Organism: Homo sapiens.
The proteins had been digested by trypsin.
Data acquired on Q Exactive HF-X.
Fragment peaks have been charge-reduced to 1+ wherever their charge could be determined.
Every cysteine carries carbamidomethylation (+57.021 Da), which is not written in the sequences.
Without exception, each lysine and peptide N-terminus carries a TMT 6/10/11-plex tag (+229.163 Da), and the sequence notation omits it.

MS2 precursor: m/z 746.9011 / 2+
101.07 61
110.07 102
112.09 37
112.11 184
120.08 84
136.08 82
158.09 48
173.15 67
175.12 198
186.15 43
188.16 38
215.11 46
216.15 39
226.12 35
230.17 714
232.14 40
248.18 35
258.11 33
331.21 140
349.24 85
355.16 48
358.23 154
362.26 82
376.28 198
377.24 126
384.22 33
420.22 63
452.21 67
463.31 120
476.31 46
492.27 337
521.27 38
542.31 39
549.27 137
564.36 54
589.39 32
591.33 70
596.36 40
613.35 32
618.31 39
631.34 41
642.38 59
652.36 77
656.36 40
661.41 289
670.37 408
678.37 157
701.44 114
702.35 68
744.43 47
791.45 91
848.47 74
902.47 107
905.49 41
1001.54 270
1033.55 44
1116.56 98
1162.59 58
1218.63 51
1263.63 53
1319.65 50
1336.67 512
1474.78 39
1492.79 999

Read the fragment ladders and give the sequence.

The precursor at m/z 746.9011, charge 2+, has a neutral mass of 1491.788 Da.

From the C-terminus, the y series, with water plus one proton (19.018) as its origin:
y1 175.12: +156.10 = R
y2 232.14: +57.02 = G
y3 331.21: +99.07 = V
y(n) 702.35: +371.14 = residues not identified by this step
y(n) 902.47: +200.12 = a gap (could be L/I + S, or T + V, in either order)
y(n) 1001.54: +99.07 = V
y(n) 1116.56: +115.02 = D
From the last y ion to the whole peptide (MH+): 376.23 = F with the terminal +229.16

The b series goes from the N-terminus, and its starting value is a proton (1.007):
b1 377.24: +376.23 = F with the terminal +229.16
b2 492.27: +115.03 = D
b3 591.33: +99.06 = V
b4 678.37: +87.04 = S
b5 791.45: +113.08 = L/I
b6 848.47: +57.02 = G
b7 905.49: +57.02 = G
b8 1033.55: +128.06 = Q
b9 1162.59: +129.04 = E
Spacing between the final b ion and MH+ minus water: 312.19 = possibly R + R

Assigned peptide FDVSIGGQEVGR, theoretical mass 1491.788 Da. The ladders do not distinguish L from I.

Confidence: 0.99
Peak assignments: imm. Q at 101.07; imm. R-NH3 at 112.09; imm. F at 120.08; y1-NH3 at 158.09; y1 at 175.12; y2-NH3 at 215.11; intact tag at 230.17; y2 at 232.14; y3 at 331.21; a1 at 349.24; b1 at 377.24; b2 at 492.27; b3 at 591.33; b4 at 678.37; y7 at 702.35; b5 at 791.45; b6 at 848.47; y9 at 902.47; b7 at 905.49; y10 at 1001.54; b8 at 1033.55; y11 at 1116.56; b9 at 1162.59; p at 1492.79